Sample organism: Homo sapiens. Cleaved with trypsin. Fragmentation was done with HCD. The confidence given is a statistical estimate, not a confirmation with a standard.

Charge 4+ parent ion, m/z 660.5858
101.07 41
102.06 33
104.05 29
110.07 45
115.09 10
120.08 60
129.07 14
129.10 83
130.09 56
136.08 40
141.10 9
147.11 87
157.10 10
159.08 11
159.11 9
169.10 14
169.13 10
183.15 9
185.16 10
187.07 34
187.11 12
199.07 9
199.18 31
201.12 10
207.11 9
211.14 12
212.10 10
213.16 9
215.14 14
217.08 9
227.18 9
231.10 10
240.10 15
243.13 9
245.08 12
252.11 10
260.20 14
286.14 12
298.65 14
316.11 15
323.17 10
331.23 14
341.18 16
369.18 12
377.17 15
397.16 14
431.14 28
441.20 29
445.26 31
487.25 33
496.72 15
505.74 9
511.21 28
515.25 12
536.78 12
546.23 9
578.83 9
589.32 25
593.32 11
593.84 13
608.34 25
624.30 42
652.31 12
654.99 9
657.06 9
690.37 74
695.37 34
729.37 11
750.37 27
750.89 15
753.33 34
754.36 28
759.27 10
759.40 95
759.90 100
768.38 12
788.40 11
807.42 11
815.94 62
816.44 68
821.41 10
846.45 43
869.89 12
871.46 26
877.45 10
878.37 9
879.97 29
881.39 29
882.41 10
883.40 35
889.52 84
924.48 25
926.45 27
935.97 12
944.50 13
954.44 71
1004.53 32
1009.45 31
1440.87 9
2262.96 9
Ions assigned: 147.11 y1 +K | 260.20 y2 +L | 331.23 y3 +A | 589.32 y5 +EE | 690.37 y6 +T | 846.45 y8 +GV | 695.37 y13++ | 759.40 y14++ +Q | 815.94 y15++ +I | 879.97 y16++ +Q | 397.16 b3 +MQH | 511.21 b4 +N | 624.30 b5 +L | 753.33 b6 +E | 377.17 b6++ | 881.39 b7 +Q | 441.20 b7++ | 1009.45 b8 +Q | 129.10 y1-H2O | 130.09 y1-NH3 | 750.89 y14-NH3++ | 807.42 y15-NH3++ | 871.46 y16-NH3++ | 496.72 b8-NH3++ | 652.31 b11-H2O++ | 369.18 a3 | 101.07 imm. Q | 102.06 imm. E | 104.05 imm. M | 110.07 imm. H | 759.90 y14++ M+1 | 816.44 y15++ M+1
Possible sequences:
1. MQHNLEQQIQARNTTGVTEEALK (prob. 99%)
Molecular formula: C109H183N35O39S
Theoretical neutral mass: 2638.3133 Da
Matched intensity: 51%
Source protein: Spectrin alpha chain, non-erythrocytic 1 (SPTAN1, Q13813)
Protein positions: 2304-2326
Species: Homo sapiens
Stretches of unproven order: M1-H3, A11-T15, G16-V17